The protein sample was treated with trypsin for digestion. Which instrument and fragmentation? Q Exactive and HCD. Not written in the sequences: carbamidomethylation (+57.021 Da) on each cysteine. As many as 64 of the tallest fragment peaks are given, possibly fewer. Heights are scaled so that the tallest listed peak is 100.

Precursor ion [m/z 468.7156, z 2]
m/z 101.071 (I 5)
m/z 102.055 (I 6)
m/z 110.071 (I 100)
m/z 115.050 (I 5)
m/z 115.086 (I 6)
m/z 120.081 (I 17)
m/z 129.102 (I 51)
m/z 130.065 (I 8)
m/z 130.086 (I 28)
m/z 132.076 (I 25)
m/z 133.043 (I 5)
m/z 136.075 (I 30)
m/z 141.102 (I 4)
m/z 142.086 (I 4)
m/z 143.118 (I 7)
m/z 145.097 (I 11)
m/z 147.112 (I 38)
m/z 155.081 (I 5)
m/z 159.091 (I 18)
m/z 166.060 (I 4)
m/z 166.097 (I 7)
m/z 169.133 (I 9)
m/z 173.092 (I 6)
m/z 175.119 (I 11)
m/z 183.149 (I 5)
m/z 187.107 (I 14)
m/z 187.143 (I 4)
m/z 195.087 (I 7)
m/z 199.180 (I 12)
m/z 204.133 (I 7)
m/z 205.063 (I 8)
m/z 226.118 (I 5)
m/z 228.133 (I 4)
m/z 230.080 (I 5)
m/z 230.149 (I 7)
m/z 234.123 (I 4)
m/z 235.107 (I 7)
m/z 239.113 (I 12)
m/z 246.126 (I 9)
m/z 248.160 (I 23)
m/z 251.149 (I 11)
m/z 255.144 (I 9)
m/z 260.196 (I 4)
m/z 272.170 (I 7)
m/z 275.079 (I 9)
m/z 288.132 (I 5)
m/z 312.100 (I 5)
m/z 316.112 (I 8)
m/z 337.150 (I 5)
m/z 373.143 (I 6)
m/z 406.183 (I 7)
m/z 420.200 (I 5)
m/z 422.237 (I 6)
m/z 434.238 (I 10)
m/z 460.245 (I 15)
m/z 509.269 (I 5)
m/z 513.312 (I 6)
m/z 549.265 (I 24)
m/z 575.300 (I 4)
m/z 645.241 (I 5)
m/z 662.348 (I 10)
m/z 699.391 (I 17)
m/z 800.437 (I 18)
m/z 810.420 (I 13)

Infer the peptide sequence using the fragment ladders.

In neutral form, the 2+ precursor at m/z 468.7156 has a mass of 935.417 Da.

y series from the C-terminal end, starting value H2O + H+ (19.018):
y1 147.112: +128.094 = K
y2 248.160: +101.048 = T
y3 434.238: +186.078 = W
y4 549.265: +115.027 = D
y5 662.348: +113.083 = L/I
Step from the final y ion to the whole peptide (MH+): 274.08 = a gap, perhaps C(+57.02) + N

These singly charged ions give only part of the sequence: [274.08]LDWTK. L stands for leucine or isoleucine, which have the same mass.

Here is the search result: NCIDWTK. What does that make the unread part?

NC(cam) weighs 274.074, for the gap of 274.08.
The whole peptide comes to 935.417 Da, against 935.417 measured.

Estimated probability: 0.98
Ion assignments:
147.112 y1
248.160 y2
434.238 y3
549.265 y4
662.348 y5
275.079 b2
129.102 y1-H2O
130.086 y1-NH3
230.149 y2-H2O
133.043 C(cam) immonium
159.091 W immonium